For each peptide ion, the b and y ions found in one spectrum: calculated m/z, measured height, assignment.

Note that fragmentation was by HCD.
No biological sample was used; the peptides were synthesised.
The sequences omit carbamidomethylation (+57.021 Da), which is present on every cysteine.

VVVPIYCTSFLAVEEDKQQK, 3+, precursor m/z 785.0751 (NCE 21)
147.113/1 [y1]
199.144/44 [b2]
266.166/1 [y4 2+]
298.213/19 [b3]
395.265/1 [b4]
403.230/1 [y3]
508.349/1 [b5]
531.325/1 [y4]
646.352/1 [y5]
667.851/1 [y11 2+]
671.413/1 [b6]
711.367/1 [y12 2+]
761.891/1 [y13 2+]
775.394/1 [y6]
841.906/3 [y14 2+]
904.437/1 [y7]
923.438/9 [y15 2+]
979.980/3 [y16 2+]
1003.505/1 [y8]
1019.523/1 [b9]
1028.506/100 [y17 2+]
1074.543/1 [y9]
1078.041/15 [y18 2+]
1127.575/1 [y19 2+]
1187.627/1 [y10]
1421.727/1 [y12]

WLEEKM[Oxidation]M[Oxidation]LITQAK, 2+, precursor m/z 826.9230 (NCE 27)
147.113/25 [y1]
218.150/55 [y2]
300.171/70 [b2]
346.208/30 [y3]
429.213/40 [b3]
447.256/100 [y4]
547.256/8 [b8 2+]
548.299/26 [y9 2+]
558.256/28 [b4]
560.340/30 [y5]
603.799/12 [b9 2+]
612.820/29 [y10 2+]
673.424/22 [y6]
677.341/92 [y11 2+]
686.351/11 [b5]
733.883/49 [y12 2+]
753.870/27 [b12 2+]
820.460/13 [y7]
967.495/31 [y8]
1093.506/23 [b8]
1095.590/38 [y9]
1206.590/37 [b9]
1224.633/47 [y10]
1353.675/54 [y11]

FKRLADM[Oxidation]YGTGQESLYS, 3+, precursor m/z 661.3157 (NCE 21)
106.050/1 [y1]
269.113/25 [y2]
382.197/1 [y3]
598.272/1 [y5]
692.838/4 [b12 2+]
731.420/2 [b6]
757.359/8 [b13 2+]
800.875/23 [b14 2+]
857.417/100 [b15 2+]
938.949/15 [b16 2+]

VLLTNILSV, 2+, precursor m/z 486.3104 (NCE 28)
118.086/26 [y1]
205.118/100 [y2]
213.160/19 [b2]
318.202/10 [y3]
326.244/9 [b3]
541.334/25 [b5]
654.419/44 [b6]

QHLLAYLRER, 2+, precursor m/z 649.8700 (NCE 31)
175.119/100 [y1]
266.125/47 [b2]
304.162/11 [y2]
379.209/37 [b3]
585.841/28 [y9 2+]
807.447/24 [y6]
920.531/37 [y7]
1033.615/31 [y8]
1124.621/12 [b9]